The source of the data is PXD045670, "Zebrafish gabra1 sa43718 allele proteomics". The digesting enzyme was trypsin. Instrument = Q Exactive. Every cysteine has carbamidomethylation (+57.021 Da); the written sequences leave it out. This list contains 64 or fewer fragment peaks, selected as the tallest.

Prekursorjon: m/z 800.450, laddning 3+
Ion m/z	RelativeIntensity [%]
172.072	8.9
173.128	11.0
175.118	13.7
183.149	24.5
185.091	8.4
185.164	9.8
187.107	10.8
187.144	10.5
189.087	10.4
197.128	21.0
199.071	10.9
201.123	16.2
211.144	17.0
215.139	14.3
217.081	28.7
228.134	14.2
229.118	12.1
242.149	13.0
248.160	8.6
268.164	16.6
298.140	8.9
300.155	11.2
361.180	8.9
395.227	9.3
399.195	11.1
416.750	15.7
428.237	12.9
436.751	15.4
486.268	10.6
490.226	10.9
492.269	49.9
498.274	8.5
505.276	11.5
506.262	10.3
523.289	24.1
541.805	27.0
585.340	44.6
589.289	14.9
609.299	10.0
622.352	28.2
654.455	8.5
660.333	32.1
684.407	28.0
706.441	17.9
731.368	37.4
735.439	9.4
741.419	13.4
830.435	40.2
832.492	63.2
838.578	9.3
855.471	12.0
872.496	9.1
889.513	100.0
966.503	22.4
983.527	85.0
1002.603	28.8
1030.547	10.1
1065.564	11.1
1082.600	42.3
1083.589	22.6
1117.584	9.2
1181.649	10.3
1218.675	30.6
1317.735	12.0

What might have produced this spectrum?
VPFIQVGNQVVSELGPIVQFTK, 95%

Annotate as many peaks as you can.
  248.160 y2
  395.227 y3
  523.289 y4
  622.352 y5
  735.439 y6
  832.492 y7
  416.750 y7++
  889.513 y8
  1002.603 y9
  1218.675 y11
  1317.735 y12
  197.128 b2
  585.340 b5
  684.407 b6
  741.419 b7
  855.471 b8
  983.527 b9
  1082.600 b10
  505.276 y4-H2O
  506.262 y4-NH3
  872.496 y8-NH3
  436.751 y8-NH3++
  966.503 b9-NH3
  1065.564 b10-NH3
  172.072 internal GN
  183.149 internal PI-CO
  187.107 internal VS
  189.087 internal SE-CO
  199.071 internal SE-H2O
  211.144 internal PI
  217.081 internal SE
  228.134 internal QV
  242.149 internal IQ
  268.164 internal LGP
  300.155 internal ELG
  399.195 internal QVGN
  486.268 internal PFIQ

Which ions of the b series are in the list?
b2, b5, b6, b7, b8, b9 and b10.

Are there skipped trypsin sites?
Count: 0.

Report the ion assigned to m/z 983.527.
At m/z 983.527: b9, corresponding to the first 9 residues (VPFIQVGNQ), charge 1+.